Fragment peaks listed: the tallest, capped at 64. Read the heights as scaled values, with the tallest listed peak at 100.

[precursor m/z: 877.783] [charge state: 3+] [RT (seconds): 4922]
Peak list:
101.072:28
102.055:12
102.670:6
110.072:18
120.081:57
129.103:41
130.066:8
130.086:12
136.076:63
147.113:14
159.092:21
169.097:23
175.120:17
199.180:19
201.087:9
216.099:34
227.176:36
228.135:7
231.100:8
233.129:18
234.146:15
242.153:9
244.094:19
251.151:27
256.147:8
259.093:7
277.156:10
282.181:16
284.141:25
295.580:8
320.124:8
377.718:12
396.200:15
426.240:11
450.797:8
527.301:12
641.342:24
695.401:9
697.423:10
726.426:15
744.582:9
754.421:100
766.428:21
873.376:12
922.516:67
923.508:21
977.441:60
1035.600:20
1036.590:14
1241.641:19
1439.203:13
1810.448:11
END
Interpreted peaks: 147.113 [y1]; 234.146 [y2]; 977.441 [y8]; 251.151 [b2]; 527.301 [b4]; 641.342 [b5]; 754.421 [b6]; 377.718 [b6++]; 426.240 [b7++]; 922.516 [b8]; 1035.600 [b9]; 129.103 [y1-H2O]; 130.086 [y1-NH3]; 396.200 [b3-H2O]; 726.426 [a6]; 169.097 [int. PA]; 199.180 [int. II-CO]; 201.087 [int. EA]; 216.099 [int. SQ]; 227.176 [int. II]; 228.135 [int. IN]; 231.100 [int. EE-CO]; 256.147 [int. PW-CO]; 259.093 [int. EE]; 277.156 [int. LY]; 282.181 [int. LPA]; 284.141 [int. PW]; 101.072 [imm. Q]; 102.055 [imm. E]; 110.072 [imm. H]; 136.076 [imm. Y]; 159.092 [imm. W]
Possible peptides:
#1 HLYINLPAIISQYQPWMEEASK - 90%
Modified residues: none; Theoretical neutral mass: 2630.3203 Da; Matched intensity: 73%; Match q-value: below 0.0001; Source protein: Methionine--tRNA ligase (metG, A0A0B7GWC0); Precursor neutral mass: 2630.327 Da; Order not fixed by the main ion series: H1-L2, Y3-I4, I10-Q14, P15-A20

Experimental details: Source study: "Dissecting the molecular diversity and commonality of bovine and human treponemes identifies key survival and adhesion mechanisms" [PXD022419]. The protease used was trypsin. The spectra were recorded on Q Exactive.